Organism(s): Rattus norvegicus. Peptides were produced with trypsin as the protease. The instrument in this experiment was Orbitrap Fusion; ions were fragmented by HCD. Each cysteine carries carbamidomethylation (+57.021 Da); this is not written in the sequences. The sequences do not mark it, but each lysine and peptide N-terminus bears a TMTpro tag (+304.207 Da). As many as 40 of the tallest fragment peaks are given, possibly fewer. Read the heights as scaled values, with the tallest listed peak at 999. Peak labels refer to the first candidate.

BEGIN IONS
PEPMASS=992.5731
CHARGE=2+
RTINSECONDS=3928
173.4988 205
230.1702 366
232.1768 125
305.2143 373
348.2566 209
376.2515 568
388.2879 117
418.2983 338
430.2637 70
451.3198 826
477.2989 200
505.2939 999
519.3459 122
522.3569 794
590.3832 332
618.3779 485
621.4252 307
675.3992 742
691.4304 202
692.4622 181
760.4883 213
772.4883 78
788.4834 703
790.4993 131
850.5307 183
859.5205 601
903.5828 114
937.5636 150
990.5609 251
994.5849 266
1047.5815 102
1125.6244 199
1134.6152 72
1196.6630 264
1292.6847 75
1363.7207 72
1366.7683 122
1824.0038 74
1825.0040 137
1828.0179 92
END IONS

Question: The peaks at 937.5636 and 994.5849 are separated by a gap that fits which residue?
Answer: Peak-to-peak difference 57.0213; matches glycine (G), residue mass 57.0215.

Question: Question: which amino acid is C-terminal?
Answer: It is lysine (K).

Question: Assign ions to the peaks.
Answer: 451.3198 (y1 +K) | 522.3569 (y2 +A) | 621.4252 (y3 +V) | 692.4622 (y4 +A) | 850.5307 (y6 +GT) | 937.5636 (y7 +S) | 994.5849 (y8 +G) | 1125.6244 (y9 +M) | 1196.6630 (y10 +A) | 1366.7683 (y12 +GI) | 376.2515 (b1 +A) | 505.2939 (b2 +E) | 618.3779 (b3 +I) | 675.3992 (b4 +G) | 788.4834 (b5 +I) | 859.5205 (b6 +A) | 990.5609 (b7 +M) | 1047.5815 (b8 +G) | 1134.6152 (b9 +S) | 1292.6847 (b11 +GT) | 1363.7207 (b12 +A) | 348.2566 (a1) | 477.2989 (a2) | 590.3832 (a3) | 760.4883 (a5) | 305.2143 (whole tag)

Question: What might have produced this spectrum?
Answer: AEIGIAMGSGTAVAK 99%

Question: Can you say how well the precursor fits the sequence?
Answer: The m/z should be 992.5733 in theory, so the error is -0.2 ppm.

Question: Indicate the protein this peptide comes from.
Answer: Sarcoplasmic/endoplasmic reticulum calcium ATPase 1 (Atp2a1, Q64578), residues 714 to 728; number of other genes with the same peptide: 2.

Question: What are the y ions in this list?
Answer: y1, y2, y3, y4, y6, y7, y8, y9, y10 and y12.

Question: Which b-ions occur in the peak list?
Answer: b1, b2, b3, b4, b5, b6, b7, b8, b9, b11 and b12.